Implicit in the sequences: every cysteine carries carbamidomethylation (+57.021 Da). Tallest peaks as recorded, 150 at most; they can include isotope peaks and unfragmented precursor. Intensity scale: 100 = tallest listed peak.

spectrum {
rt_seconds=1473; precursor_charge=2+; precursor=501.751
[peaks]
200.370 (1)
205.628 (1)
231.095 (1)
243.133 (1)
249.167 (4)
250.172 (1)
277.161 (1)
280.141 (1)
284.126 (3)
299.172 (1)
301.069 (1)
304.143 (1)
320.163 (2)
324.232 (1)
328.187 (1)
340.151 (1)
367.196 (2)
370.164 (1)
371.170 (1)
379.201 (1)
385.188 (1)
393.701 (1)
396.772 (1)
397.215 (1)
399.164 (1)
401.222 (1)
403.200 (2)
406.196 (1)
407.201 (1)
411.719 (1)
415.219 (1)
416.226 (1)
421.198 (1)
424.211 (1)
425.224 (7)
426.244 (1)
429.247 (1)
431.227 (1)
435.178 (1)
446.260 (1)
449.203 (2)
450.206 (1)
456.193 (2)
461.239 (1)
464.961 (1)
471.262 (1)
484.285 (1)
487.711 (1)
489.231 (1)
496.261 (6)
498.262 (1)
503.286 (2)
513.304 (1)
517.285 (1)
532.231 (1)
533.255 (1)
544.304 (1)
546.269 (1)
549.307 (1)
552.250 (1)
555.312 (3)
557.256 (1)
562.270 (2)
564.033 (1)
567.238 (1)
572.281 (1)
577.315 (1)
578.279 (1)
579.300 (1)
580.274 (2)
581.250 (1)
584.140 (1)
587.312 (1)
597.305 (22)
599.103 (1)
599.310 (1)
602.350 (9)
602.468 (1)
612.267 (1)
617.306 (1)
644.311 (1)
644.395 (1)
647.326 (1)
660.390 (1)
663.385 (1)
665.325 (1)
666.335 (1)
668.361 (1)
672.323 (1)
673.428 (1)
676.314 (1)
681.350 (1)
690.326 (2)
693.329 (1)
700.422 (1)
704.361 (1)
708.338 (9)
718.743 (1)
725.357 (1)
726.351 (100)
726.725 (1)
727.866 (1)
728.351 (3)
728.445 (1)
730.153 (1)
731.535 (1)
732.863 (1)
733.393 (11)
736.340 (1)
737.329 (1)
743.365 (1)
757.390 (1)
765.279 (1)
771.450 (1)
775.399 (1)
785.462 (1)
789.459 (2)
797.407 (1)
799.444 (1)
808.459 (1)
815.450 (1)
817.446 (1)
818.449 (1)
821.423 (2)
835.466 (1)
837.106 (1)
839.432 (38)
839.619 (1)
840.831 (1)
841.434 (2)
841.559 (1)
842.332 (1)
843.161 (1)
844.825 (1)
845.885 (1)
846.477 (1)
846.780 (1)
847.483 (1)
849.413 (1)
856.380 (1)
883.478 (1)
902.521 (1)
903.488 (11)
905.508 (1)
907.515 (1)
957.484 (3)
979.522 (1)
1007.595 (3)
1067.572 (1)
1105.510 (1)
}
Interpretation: YLETAFMK
Certainty: secure
Modifications: none
Theoretical neutral mass: 1001.4892 Da
Matched intensity: 59%
Backbone bonds with an ion: 7 of 7
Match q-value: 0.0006
Protein match: Glycerol-3-phosphate dehydrogenase (AM587_10005591, W2GX94)
Residues: 123-130
Protein's organism: Phytophthora nicotianae
Measured neutral mass: 1001.487 Da
Annotated peaks: 425.224 (y3), 496.261 (y4), 597.305 (y5), 726.351 (y6), 839.432 (y7), 277.161 (b2), 406.196 (b3), 578.279 (b5), 725.357 (b6), 856.380 (b7), 579.300 (y5-H2O), 580.274 (y5-NH3), 708.338 (y6-H2O), 821.423 (y7-H2O), 489.231 (b4-H2O), 243.133 (int LE), 320.163 (int TAF), 415.219 (int LETA), 449.203 (int ETAF), 407.201 (b3 M+1), 416.226 (int LETA M+1), 450.206 (int ETAF M+1)

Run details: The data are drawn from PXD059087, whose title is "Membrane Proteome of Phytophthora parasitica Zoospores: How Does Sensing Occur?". The biological source of the sample is Phytophthora nicotianae. Protein cleavage by trypsin. Acquisition was done on timsTOF Pro.